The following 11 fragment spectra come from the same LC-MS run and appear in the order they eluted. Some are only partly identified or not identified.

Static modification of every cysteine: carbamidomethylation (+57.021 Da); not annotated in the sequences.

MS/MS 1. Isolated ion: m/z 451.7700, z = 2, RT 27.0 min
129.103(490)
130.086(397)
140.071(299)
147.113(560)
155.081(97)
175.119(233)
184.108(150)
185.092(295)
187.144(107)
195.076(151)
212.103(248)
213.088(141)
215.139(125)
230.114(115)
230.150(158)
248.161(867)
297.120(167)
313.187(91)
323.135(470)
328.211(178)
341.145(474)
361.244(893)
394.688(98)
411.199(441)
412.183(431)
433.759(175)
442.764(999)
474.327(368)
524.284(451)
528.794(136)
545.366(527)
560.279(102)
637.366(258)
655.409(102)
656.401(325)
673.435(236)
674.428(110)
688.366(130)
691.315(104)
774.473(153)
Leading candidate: QTQAILTK - almost certain
Organism: Homo sapiens
Order taken from the database: none
Annotation:
147.113 y1 +K
248.161 y2 +T
361.244 y3 +L
474.327 y4 +I
545.366 y5 +A
774.473 y7 +TQ
230.114 b2 +QT
129.103 y1-H2O
130.086 y1-NH3
230.150 y2-H2O
655.409 y6-H2O
656.401 y6-NH3
328.211 y6-H2O++
212.103 b2-H2O
213.088 b2-NH3
341.145 b3-NH3
411.199 b4-H2O
412.183 b4-NH3
524.284 b5-H2O
637.366 b6-H2O
442.764 p-H2O++
187.144 internal LT-CO
215.139 internal LT
313.187 internal QAI

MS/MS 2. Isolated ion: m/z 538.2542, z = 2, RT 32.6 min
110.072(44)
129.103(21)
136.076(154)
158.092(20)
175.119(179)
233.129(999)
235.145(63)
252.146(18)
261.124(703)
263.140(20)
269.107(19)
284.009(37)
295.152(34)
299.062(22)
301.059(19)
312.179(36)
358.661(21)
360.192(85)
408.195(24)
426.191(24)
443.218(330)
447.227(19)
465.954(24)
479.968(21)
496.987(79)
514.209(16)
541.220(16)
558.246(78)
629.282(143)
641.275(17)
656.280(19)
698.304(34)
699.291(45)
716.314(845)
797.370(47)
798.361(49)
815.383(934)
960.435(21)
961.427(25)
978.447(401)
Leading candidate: PYVSADMHR - almost certain
Organism: Homo sapiens
Order taken from the database: none
Annotation:
175.119 y1 +R
312.179 y2 +H
443.218 y3 +M
558.246 y4 +D
629.282 y5 +A
716.314 y6 +S
358.661 y6++
815.383 y7 +V
408.195 y7++
978.447 y8 +Y
261.124 b2 +PY
360.192 b3 +V
447.227 b4 +S
158.092 y1-NH3
295.152 y2-NH3
426.191 y3-NH3
541.220 y4-NH3
698.304 y6-H2O
699.291 y6-NH3
797.370 y7-H2O
798.361 y7-NH3
960.435 y8-H2O
961.427 y8-NH3
233.129 a2
235.145 internal YV-CO
263.140 internal YV
269.107 internal MH
110.072 imm H
136.076 imm Y

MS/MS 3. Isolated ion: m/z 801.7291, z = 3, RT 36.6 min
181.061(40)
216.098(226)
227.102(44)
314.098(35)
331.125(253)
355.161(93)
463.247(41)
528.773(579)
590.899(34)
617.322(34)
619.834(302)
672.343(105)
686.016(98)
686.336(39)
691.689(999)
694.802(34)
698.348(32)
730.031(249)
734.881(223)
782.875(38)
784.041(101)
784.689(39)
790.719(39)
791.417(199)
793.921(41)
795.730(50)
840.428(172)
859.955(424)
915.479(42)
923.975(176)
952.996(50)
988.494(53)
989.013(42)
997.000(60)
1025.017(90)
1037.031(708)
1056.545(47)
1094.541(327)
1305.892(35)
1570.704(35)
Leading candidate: SQDPEQHLTELREPAPGTNQR - almost certain
Organism: Homo sapiens
Order taken from the database: S1-Q2, T9-E10, L11-E13, P14-A15, P16-R21
Annotation:
672.343 y6
840.428 y8 +PA
619.834 y11++ +LRE
734.881 y13++ +TE
791.417 y14++ +L
859.955 y15++ +H
923.975 y16++ +Q
988.494 y17++ +E
1037.031 y18++ +P
691.689 y18+++
1094.541 y19++ +D
730.031 y19+++
216.098 b2 +SQ
331.125 b3 +D
915.479 y16-NH3++
314.098 b3-NH3
795.730 p-H2O+++
227.102 internal PE
355.161 internal PEQ

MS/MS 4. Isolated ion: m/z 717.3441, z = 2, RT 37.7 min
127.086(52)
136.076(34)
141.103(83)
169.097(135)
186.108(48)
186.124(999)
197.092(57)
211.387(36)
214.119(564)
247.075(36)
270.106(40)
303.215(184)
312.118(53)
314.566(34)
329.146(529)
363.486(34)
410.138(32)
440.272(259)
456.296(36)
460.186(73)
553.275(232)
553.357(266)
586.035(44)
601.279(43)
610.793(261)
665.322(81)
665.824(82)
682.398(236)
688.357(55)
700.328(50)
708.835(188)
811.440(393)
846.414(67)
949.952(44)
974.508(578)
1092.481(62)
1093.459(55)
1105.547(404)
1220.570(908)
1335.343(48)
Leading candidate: NVDMYEEIHRK - almost certain
Organism: Homo sapiens
Order taken from the database: N1-V2, R10-K11
Annotation:
303.215 y2 +RK
440.272 y3 +H
553.357 y4 +I
682.398 y5 +E
811.440 y6 +E
974.508 y7 +Y
1105.547 y8 +M
553.275 y8++
1220.570 y9 +D
610.793 y9++
214.119 b2 +NV
329.146 b3 +D
460.186 b4 +M
197.092 b2-NH3
312.118 b3-NH3
186.124 a2
708.835 p-NH3++
247.075 internal DM
410.138 internal DMY
136.076 imm Y

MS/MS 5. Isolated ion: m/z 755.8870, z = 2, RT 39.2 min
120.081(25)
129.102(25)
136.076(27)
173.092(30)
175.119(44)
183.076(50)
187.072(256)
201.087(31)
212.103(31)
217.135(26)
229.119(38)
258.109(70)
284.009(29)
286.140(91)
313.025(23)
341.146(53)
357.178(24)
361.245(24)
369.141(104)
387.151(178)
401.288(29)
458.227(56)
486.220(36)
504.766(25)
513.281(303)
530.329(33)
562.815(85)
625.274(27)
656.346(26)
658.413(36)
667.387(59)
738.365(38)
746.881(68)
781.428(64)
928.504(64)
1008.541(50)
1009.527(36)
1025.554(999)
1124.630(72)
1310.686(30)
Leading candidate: EAGEVPFNHEILR - almost certain
Organism: Homo sapiens
Order taken from the database: E1-A2
Annotation:
175.119 y1 +R
401.288 y3 +IL
530.329 y4 +E
667.387 y5 +H
781.428 y6 +N
928.504 y7 +F
1025.554 y8 +P
513.281 y8++
1124.630 y9 +V
562.815 y9++
1310.686 y11 +GE
201.087 b2 +EA
258.109 b3 +G
387.151 b4 +E
486.220 b5 +V
504.766 y8-NH3++
183.076 b2-H2O
369.141 b4-H2O
173.092 a2
458.227 a5
746.881 p-H2O++
187.072 internal GE
229.119 internal EV
286.140 internal GEV
357.178 internal AGEV
625.274 internal PFNHE
120.081 imm F

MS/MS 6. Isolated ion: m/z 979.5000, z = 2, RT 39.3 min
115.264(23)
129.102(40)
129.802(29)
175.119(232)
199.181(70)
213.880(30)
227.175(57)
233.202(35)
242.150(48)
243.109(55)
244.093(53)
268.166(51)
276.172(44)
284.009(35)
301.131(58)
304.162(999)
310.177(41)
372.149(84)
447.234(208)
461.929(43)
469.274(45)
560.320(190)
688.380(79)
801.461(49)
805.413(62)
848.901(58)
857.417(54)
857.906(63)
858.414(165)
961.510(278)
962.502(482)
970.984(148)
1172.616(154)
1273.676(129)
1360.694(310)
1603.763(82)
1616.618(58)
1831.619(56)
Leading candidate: LLQNESTNEQLQIHYK - almost certain
Organism: Homo sapiens
Order taken from the database: N8-Q10, Y15-K16
Annotation:
310.177 y2 +YK
447.234 y3 +H
560.320 y4 +I
688.380 y5 +Q
801.461 y6 +L
1172.616 y9 +NEQ
1273.676 y10 +T
1360.694 y11 +S
1603.763 y13 +NE
227.175 b2 +LL
469.274 b4 +QN
129.102 y1-H2O
857.417 y14-H2O++
857.906 y14-NH3++
199.181 a2
970.984 p-NH3++
372.149 internal QNE

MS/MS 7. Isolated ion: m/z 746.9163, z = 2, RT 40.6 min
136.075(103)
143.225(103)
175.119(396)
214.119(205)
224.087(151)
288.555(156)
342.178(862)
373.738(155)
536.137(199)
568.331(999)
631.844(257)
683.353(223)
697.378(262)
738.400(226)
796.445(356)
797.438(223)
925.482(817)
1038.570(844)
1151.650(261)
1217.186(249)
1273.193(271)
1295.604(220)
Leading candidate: VNQLLELDHQKR - almost certain
Organism: Homo sapiens
Order taken from the database: V1-N2, L5-E6, H9-K11
Annotation:
175.119 y1 +R
568.331 y4 +HQK
683.353 y5 +D
796.445 y6 +L
1038.570 y8 +LE
1151.650 y9 +L
214.119 b2 +VN
342.178 b3 +Q
697.378 b6 +LLE
631.844 y10-NH3++
738.400 p-NH3++

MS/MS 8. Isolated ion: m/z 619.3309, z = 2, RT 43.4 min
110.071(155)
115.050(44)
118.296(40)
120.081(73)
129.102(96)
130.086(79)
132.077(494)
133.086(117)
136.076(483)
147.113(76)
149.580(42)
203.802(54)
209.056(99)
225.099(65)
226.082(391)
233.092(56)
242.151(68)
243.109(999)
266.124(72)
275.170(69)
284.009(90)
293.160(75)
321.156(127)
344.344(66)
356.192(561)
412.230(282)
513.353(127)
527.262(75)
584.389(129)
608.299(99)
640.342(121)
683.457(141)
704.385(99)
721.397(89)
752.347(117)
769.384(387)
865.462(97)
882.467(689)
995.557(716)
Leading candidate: NQLLELDHQK - almost certain
Organism: Homo sapiens
Order taken from the database: N1-Q2
Annotation:
147.113 y1 +K
275.170 y2 +Q
412.230 y3 +H
527.262 y4 +D
640.342 y5 +L
769.384 y6 +E
882.467 y7 +L
995.557 y8 +L
243.109 b2 +NQ
356.192 b3 +L
129.102 y1-H2O
130.086 y1-NH3
225.099 b2-H2O
226.082 b2-NH3
242.151 internal QL
266.124 internal HQ
110.071 imm H

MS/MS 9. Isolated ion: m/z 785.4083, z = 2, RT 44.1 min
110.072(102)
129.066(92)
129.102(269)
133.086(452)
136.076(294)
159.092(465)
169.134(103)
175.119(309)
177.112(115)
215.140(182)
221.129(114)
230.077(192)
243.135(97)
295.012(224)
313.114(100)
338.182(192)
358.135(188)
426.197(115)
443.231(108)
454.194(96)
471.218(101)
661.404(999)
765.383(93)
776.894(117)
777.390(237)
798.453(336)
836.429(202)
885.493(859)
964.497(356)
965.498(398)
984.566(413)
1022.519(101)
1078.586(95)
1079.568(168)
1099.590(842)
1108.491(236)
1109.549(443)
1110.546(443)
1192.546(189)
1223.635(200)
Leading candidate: GADNIDVSHPIIYR - almost certain
Organism: Homo sapiens
Order taken from the database: G1-A2, D3-N4, P10-I12
Annotation:
175.119 y1 +R
338.182 y2 +Y
661.404 y5 +PII
798.453 y6 +H
885.493 y7 +S
984.566 y8 +V
1099.590 y9 +D
129.066 b2 +GA
358.135 b4 +DN
471.218 b5 +I
454.194 b5-NH3
776.894 p-NH3++
230.077 internal DN
110.072 imm H
136.076 imm Y

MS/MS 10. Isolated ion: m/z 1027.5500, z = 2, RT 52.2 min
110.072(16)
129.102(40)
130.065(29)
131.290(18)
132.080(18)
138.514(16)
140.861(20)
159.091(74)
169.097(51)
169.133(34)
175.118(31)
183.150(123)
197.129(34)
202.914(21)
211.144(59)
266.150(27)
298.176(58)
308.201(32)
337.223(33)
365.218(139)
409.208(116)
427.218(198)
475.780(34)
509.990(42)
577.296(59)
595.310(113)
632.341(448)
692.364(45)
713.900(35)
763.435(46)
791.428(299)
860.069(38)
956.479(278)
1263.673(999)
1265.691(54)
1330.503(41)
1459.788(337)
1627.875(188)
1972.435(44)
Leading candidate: PLSEPAPVPPIPNEQ(deam)QLAR - less likely / PLSEPAPVPPIPN(deam)EQQLAR - less likely / PLSEPAPVPPIPNEQQ(deam)LAR - less likely
These differ only in where the modification sits.
Organism: Homo sapiens
Annotation, assuming the first:
175.118 y1 +R
956.479 y8
1263.673 y11 +PPI
632.341 y11++
1459.788 y13 +PV
1627.875 y15 +PA
211.144 b2 +PL
298.176 b3 +S
427.218 b4 +E
595.310 b6 +PA
692.364 b7 +P
791.428 b8 +V
409.208 b4-H2O
577.296 b6-H2O
183.150 a2
763.435 a8
169.097 internal PA
169.133 internal PV-CO
197.129 internal PV
266.150 internal PAP
365.218 internal PAPV

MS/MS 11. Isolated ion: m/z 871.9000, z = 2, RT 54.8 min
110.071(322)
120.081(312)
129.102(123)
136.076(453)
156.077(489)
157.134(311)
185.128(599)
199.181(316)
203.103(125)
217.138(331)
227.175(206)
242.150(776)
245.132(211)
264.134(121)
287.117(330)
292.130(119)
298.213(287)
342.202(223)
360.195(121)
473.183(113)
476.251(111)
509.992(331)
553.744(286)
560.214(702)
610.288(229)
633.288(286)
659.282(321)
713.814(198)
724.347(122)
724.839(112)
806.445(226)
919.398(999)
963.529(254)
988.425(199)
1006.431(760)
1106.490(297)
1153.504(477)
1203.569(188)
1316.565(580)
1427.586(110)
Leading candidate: ALIQYFSPYVSADMH as its M+1 isotope - about even / ALIQ(deam)YFSPYVSADMH - about even
A deamidated peptide is hard to tell from a heavier isotope of the unmodified one.
Organism: Homo sapiens
Annotation, assuming the first:
156.077 y1 +H
287.117 y2 +M
473.183 y4 +AD
560.214 y5 +S
659.282 y6 +V
919.398 y8 +PY
1006.431 y9 +S
1153.504 y10 +F
1316.565 y11 +Y
185.128 b2 +AL
298.213 b3 +I
988.425 y9-H2O
1427.586 y12-NH3
713.814 y12-H2O++
157.134 a2
199.181 internal LI-CO
227.175 internal LI
242.150 internal IQ
264.134 internal QY-CO
292.130 internal QY
360.195 internal PYV
633.288 internal PYVSAD
110.071 imm H
120.081 imm F
136.076 imm Y

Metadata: The analysed material came from Homo sapiens. Fragmentation = HCD.